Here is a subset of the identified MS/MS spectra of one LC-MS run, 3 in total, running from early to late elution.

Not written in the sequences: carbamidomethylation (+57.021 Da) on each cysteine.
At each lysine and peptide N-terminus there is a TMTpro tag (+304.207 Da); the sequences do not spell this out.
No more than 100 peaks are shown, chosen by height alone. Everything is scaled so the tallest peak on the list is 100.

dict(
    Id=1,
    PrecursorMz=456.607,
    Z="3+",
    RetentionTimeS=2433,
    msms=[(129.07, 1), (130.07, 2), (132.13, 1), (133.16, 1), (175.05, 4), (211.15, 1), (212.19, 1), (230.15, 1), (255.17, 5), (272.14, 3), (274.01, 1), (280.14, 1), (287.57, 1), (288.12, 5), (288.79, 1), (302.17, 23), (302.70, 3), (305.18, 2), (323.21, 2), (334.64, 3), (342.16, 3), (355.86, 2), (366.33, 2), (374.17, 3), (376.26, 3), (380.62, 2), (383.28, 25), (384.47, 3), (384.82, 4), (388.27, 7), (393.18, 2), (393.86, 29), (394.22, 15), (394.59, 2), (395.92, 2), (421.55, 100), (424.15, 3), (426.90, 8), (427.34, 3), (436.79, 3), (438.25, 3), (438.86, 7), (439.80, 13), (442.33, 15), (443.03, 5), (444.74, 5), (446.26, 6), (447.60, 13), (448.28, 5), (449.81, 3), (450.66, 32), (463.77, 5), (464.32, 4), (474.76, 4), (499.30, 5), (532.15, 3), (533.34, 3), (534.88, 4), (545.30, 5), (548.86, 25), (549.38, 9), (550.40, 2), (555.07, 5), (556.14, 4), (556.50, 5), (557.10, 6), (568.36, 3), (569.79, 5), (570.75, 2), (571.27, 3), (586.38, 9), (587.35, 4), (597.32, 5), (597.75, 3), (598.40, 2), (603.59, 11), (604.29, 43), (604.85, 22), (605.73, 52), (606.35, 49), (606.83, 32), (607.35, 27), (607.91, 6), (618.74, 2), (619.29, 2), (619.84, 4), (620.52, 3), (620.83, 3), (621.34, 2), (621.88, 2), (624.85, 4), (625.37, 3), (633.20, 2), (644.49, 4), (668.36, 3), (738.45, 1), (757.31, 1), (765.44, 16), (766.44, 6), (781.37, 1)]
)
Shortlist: {"AARPPEAVPR": 0.99}
Monoisotopic mass: 1366.8006 Da
Intensity explained: 22%
Ions assigned: {"450.66": "parent-H2O+++", "548.86": "b8++", "383.28": "y7++", "302.17": "b3++ or y8-H2O+++", "765.44": "y7", "442.33": "y4", "447.60": "b2", "603.59": "b3", "586.38": "b3-NH3", "766.44": "y7 isotope", "587.35": "b3-NH3 isotope", "376.26": "b1"}

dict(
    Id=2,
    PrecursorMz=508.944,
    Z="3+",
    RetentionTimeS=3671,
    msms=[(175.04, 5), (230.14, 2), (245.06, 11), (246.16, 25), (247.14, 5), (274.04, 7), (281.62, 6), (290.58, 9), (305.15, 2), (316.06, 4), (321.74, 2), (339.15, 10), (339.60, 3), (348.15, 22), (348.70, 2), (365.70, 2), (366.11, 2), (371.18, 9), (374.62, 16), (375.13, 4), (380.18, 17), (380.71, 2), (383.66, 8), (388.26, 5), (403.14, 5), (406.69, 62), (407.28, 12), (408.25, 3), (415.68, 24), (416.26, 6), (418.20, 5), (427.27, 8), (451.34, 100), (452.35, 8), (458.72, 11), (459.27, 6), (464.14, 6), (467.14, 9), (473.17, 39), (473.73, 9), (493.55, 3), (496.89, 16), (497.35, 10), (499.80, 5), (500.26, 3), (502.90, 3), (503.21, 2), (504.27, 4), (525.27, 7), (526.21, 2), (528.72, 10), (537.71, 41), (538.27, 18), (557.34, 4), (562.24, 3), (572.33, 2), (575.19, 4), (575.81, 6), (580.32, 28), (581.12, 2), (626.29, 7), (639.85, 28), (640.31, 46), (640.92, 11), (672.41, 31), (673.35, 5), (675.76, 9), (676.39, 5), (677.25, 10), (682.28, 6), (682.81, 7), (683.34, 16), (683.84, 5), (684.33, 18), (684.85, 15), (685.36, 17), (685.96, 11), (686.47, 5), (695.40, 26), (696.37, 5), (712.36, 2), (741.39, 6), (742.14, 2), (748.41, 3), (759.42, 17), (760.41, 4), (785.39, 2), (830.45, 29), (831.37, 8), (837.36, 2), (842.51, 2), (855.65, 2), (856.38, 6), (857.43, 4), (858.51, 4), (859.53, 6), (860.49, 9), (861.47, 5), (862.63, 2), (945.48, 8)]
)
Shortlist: {"GYFSADEK": 0.99}
Monoisotopic mass: 1523.8117 Da
Intensity explained: 48%
Ions assigned: {"451.34": "y1", "406.69": "b5-H2O++", "537.71": "b7++", "473.17": "b6++", "672.41": "b3", "830.45": "b5", "580.32": "y2", "695.40": "y3", "415.68": "b5++", "759.42": "b4", "380.18": "b4++", "528.72": "b7-H2O++", "497.35": "a2", "371.18": "b4-H2O++", "452.35": "y1 isotope", "383.66": "y4++", "945.48": "b6", "427.27": "y5++", "831.37": "b5 isotope", "525.27": "b2", "741.39": "b4-H2O", "673.35": "b3 isotope", "696.37": "y3 isotope", "760.41": "b4 isotope", "526.21": "b2 isotope", "581.12": "y2 isotope"}

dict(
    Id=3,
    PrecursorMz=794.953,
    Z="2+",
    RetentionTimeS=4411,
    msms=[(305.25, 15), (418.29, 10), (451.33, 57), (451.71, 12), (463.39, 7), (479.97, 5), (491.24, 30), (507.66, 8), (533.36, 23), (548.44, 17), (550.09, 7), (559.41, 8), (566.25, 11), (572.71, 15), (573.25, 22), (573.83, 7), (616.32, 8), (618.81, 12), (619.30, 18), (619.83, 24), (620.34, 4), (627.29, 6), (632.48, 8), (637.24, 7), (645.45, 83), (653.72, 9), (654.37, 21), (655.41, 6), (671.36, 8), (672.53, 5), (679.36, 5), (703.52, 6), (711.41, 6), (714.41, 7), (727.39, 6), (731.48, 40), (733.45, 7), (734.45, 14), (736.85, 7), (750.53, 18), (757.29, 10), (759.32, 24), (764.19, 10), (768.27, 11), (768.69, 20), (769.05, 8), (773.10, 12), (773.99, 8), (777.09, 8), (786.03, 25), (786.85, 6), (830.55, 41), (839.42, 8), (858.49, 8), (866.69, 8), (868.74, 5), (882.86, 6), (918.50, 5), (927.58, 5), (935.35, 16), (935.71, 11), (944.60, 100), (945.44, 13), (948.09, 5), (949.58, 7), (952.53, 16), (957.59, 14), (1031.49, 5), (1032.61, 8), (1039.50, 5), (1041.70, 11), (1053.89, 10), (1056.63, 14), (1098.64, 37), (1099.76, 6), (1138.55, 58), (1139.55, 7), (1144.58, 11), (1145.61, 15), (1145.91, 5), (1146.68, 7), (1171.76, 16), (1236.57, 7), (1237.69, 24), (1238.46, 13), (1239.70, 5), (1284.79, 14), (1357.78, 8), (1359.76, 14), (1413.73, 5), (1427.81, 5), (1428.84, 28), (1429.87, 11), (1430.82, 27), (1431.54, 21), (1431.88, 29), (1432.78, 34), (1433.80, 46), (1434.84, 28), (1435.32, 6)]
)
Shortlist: {"WYGQLADK": 0.99}
Monoisotopic mass: 1587.8906 Da
Intensity explained: 21%
Ions assigned: {"1138.55": "b7", "451.33": "y1", "1098.64": "y7", "491.24": "b1", "786.03": "parent-H2O++", "654.37": "b2", "750.53": "y4", "952.53": "b5", "566.25": "y2", "839.42": "b4", "733.45": "y4-NH3", "1139.55": "b7 isotope", "463.39": "a1", "711.41": "b3", "655.41": "b2 isotope", "1099.76": "y7 isotope", "918.50": "y6-NH3"}

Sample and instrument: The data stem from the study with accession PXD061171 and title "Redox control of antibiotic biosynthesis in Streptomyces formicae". The sample originates from Streptomyces formicae. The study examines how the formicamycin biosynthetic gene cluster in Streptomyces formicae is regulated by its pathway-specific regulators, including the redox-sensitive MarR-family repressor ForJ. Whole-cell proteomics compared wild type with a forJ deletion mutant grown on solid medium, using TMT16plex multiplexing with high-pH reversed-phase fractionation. Sample conditions: material: whole-cell biomass; medium: SFM agar; time: 5 days growth. Cleavage enzyme: trypsin. Peptides were fragmented with CID and the spectra were recorded on Orbitrap Eclipse. Fragment masses are of low resolution, good to about 0.5 m/z.